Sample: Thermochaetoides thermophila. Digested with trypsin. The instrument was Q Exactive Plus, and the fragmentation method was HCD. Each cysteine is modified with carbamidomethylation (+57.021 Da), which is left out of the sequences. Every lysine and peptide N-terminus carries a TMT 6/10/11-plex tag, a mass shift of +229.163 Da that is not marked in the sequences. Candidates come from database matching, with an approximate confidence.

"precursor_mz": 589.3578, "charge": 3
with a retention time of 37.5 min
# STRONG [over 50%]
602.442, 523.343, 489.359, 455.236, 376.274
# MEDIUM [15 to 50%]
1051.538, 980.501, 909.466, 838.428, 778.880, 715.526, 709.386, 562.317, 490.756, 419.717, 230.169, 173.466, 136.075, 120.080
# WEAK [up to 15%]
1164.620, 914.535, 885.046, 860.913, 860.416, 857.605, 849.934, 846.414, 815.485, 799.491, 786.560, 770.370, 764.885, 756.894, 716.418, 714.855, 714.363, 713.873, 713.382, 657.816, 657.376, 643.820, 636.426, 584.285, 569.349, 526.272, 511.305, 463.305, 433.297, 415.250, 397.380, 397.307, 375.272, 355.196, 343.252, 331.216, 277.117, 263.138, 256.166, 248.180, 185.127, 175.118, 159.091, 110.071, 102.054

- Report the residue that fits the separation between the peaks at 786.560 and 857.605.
  Spacing 71.045 -> alanine (A), residue mass 71.037.

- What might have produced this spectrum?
  NAFFEAAALLLK (0.99)

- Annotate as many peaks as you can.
  376.274	y1
489.359	y2
602.442	y3
838.428	b5
1051.538	b8
120.080	Imm-F
909.466	b6
562.317	b3
709.386	b4
715.526	y4
980.501	b7
230.169	cleaved tag
786.560	y5
102.054	Imm-E
277.117	int. FE
1164.620	b9
857.605	y6
256.166	int. AAL
415.250	b2
185.127	int. AL

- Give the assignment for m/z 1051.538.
  m/z 1051.538 is assigned as b8, that is, the first 8 residues (NAFFEAAA), charge 1+.

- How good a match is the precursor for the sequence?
  The calculated m/z comes out at 589.3587, for an error of -1.6 ppm.

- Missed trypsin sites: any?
  The peptide contains none.